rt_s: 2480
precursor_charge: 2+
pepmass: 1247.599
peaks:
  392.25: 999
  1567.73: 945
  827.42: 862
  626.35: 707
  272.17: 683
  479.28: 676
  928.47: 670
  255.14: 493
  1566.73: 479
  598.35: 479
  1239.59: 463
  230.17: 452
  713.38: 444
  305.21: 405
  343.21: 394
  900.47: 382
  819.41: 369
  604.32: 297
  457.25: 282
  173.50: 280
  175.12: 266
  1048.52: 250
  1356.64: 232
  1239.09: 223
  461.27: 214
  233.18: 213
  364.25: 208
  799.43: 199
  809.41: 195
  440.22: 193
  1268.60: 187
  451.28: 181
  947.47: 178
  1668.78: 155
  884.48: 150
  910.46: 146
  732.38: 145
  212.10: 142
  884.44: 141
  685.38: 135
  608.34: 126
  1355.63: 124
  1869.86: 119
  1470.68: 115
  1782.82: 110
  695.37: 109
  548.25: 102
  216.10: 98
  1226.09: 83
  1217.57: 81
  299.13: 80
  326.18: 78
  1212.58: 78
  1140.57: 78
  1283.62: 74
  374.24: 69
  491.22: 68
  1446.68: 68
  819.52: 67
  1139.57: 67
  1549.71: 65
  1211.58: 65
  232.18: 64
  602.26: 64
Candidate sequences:
#1 (tmtpro)-SSFSNTPNSGYTQSQFNAPR 0.99
Modifications: a TMTpro tag on the N-terminus; Molecular formula: C101[13C]7H161N29[15N]2O37; Share of listed intensity explained: 79%; Backbone bonds with an ion: 18 of 19; From protein: Caprin-1 (Caprin1, Q5M9G3); Species: Rattus norvegicus; Measured neutral mass: 2493.183 Da; Stretches of unproven order: P7-N8
Matched peaks:
mz,ion
175.12,y1
272.17,y2
343.21,y3
457.25,y4
604.32,y5
732.38,y6
819.41,y7
947.47,y8
1048.52,y9
1211.58,y10
1268.60,y11
1355.63,y12
1566.73,y14
392.25,b1
479.28,b2
626.35,b3
713.38,b4
827.42,b5
928.47,b6
1139.57,b8
1283.62,b10
1446.68,b11
255.14,y2-NH3
326.18,y3-NH3
440.22,y4-NH3
1549.71,y14-NH3
461.27,b2-H2O
608.34,b3-H2O
695.37,b4-H2O
809.41,b5-H2O
910.46,b6-H2O
364.25,a1
451.28,a2
598.35,a3
685.38,a4
799.43,a5
900.47,a6
1239.09,p-NH3 2+
212.10,internal PN
216.10,internal NT
299.13,internal PNS
491.22,internal QSQF
305.21,tag ion
1140.57,b8 13C
1212.58,y10 13C
1239.59,p-NH3 2+ 13C

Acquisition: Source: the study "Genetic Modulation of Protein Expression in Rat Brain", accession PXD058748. Sample source (organism): Rattus norvegicus. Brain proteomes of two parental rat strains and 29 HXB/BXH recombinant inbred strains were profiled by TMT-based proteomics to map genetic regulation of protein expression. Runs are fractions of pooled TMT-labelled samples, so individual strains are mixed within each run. Sample conditions: material: whole brain. The sample was digested using trypsin. Which instrument and fragmentation? Orbitrap Fusion and HCD.